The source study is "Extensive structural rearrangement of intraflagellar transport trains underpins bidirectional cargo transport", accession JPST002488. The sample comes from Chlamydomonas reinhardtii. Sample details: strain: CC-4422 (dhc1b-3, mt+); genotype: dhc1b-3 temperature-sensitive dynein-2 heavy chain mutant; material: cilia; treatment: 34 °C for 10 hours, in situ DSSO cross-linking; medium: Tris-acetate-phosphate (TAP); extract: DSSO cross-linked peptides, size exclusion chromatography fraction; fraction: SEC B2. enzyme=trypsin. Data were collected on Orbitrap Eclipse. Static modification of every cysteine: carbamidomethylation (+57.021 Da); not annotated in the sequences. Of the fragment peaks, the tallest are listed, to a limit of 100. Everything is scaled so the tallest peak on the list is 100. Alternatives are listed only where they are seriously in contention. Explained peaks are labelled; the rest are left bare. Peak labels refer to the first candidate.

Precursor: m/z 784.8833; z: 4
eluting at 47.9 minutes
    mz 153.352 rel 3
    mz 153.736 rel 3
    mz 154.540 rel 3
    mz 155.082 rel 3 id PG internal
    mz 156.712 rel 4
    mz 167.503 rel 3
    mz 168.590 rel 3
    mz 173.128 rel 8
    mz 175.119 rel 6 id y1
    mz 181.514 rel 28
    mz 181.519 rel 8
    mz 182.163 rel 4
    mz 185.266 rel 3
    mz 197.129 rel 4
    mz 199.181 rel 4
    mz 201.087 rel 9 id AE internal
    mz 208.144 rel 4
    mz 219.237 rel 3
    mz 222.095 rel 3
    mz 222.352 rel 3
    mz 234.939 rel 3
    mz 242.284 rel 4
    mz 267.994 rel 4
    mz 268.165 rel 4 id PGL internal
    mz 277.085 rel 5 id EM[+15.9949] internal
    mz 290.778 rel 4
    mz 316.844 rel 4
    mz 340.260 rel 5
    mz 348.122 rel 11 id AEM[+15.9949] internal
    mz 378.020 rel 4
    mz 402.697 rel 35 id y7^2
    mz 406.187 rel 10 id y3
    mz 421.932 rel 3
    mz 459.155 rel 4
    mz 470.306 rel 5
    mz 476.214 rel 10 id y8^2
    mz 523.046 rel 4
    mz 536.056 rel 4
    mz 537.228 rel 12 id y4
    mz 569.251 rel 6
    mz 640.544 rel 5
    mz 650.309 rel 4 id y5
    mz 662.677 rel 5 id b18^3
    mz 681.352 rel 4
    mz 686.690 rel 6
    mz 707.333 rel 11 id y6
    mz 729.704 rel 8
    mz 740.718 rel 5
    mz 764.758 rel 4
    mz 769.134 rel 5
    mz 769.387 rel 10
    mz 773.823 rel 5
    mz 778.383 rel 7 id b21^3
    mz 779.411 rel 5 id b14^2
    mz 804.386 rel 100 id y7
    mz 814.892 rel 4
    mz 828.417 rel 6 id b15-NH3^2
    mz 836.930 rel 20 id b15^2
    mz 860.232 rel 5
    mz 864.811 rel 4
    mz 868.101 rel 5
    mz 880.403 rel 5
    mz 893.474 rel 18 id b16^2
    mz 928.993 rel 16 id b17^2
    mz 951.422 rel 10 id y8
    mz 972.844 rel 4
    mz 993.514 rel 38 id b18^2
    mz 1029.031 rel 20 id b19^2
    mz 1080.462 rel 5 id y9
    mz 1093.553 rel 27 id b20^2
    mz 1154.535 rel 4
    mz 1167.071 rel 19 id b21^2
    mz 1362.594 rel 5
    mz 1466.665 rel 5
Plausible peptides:
* VKDIAEADFGRLEIDLAEAEM[+15.9949]PGLMACR [highly likely]
Theoretical neutral mass: 3135.5039 Da
Explained intensity: 63%
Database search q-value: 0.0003
Measured neutral mass: 3135.504 Da
Residues the ladder does not order: V1-I14, A26-C27